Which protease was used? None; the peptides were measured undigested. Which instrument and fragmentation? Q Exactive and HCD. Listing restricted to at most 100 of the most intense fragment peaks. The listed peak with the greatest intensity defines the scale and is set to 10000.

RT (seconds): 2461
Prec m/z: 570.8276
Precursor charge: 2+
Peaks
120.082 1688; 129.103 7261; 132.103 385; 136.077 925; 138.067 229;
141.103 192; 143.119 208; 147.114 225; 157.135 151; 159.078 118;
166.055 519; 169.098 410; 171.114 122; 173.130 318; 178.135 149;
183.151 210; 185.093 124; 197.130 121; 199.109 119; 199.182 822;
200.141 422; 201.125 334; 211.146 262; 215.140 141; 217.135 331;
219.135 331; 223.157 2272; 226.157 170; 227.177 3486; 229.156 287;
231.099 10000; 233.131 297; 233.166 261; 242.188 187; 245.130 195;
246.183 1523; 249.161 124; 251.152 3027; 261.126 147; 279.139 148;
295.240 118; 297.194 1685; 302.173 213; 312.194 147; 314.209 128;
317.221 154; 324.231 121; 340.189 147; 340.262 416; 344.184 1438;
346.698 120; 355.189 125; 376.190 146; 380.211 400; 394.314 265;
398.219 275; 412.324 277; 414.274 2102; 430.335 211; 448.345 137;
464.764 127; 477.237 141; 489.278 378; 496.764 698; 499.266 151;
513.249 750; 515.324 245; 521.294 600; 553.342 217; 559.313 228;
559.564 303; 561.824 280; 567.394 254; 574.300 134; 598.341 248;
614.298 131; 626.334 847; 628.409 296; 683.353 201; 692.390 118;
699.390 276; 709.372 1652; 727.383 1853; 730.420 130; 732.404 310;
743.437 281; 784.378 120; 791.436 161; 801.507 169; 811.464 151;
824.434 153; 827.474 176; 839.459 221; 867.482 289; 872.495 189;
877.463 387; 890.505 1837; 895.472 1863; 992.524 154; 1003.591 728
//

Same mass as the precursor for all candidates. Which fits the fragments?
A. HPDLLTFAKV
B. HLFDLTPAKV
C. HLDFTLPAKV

Answer: B (HLFDLTPAKV). Series b and y, matched ions: 5 for A, 15 for B and 12 for C.

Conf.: confident
Interpreted peaks:
imm F	120.082
a2	223.157
y2-NH3	229.156
y2	246.183
y5-H2O^2	249.161
b2	251.152
int. PAK	297.194
int. LTP	312.194
y3	317.221
b6-H2O^2	355.189
int. LFD	376.190
b3-H2O	380.211
b3	398.219
y4	414.274
int. FDLT	477.237
int. LFDL	489.278
b4	513.249
y5	515.324
precursor-H2O^2	561.824
a5	598.341
b5	626.334
y6	628.409
a6	699.390
b6-H2O	709.372
b6	727.383
y7	743.437
b7	824.434
a8	867.482
y8-H2O	872.495
b8-H2O	877.463
y8	890.505
b8	895.472
y9	1003.591